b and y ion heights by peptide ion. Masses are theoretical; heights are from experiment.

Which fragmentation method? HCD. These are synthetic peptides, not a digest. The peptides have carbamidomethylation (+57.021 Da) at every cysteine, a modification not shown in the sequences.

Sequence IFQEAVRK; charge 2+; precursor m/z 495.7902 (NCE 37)
147.113 7 y1
237.163 2 y4++
261.160 13 b2
301.685 1 y5++
303.214 7 y2
365.714 5 y6++
389.218 2 b3
402.282 7 y3
439.248 14 y7++
473.319 32 y4
602.362 70 y5
730.421 100 y6
877.489 48 y7

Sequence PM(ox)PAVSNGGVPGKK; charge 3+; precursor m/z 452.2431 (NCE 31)
147.113 8 y1
215.145 21 y4++
245.095 33 b2
275.208 5 y2
321.700 2 y7++
332.229 7 y3
342.148 1 b3
378.722 1 y8++
413.185 24 b4
422.238 1 y9++
429.282 100 y4
512.254 24 b5
528.350 4 y5
555.817 10 y12++
585.372 8 y6
599.286 8 b6
642.393 18 y7
713.329 3 b7
756.436 5 y8
770.350 1 b8
827.372 6 b9
843.468 5 y9
942.537 3 y10

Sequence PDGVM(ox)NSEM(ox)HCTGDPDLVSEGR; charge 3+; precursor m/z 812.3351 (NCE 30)
175.119 5 y1
213.087 22 b2
232.140 7 y2
270.108 18 b3
369.177 12 b4
436.727 9 y8++
448.215 21 y4
516.212 8 b5
547.283 11 y5
645.731 9 b11++
660.367 17 y6
721.820 9 y13++
782.279 25 b14++
795.338 19 y14++
872.447 100 y8
903.375 7 y16++
1044.496 18 y10
1145.543 12 y11
1305.574 8 y12

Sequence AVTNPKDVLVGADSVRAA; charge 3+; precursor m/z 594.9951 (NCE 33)
161.092 1 y2
171.113 9 b2
272.160 2 b3
309.664 1 y6++
317.193 7 y3
345.182 1 y7++
363.693 1 b7++
373.693 1 y8++
386.203 2 b4
413.227 2 b8++
416.262 10 y4
423.227 3 y9++
469.769 2 b9++
483.256 1 b5
503.294 37 y5
519.303 1 b10++
547.814 1 b11++
583.332 3 b12++
611.351 2 b6
618.321 43 y6
650.865 1 y13++
689.358 19 y7
699.391 4 y14++
726.378 18 b7
746.379 100 y8
756.412 1 y15++
806.936 3 y16++
811.947 1 b16++
825.446 36 b8
845.448 21 y9
938.531 34 b9
958.532 2 y10
1037.599 2 b10
1057.600 1 y11
1094.620 1 b11
1172.627 2 y12